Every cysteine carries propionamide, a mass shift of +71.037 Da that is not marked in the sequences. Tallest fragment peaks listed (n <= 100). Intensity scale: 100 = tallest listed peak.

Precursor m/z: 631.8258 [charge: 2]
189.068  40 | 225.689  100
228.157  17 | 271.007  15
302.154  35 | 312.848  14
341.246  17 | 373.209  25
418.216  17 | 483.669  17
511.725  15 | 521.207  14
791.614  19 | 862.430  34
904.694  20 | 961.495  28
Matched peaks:
189.068 b2
302.154 b3
373.209 y3
862.430 y7
961.495 y8
Candidates, best first:
1. MGLVDLFNPEK: 85%
Precursor mass error: -0.5 ppm
Share of listed intensity explained: 38%
Backbone bonds with an ion: 4 of 10

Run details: The protease used was trypsin. Acquisition details: instrument Orbitrap Exploris 240, fragmentation HCD.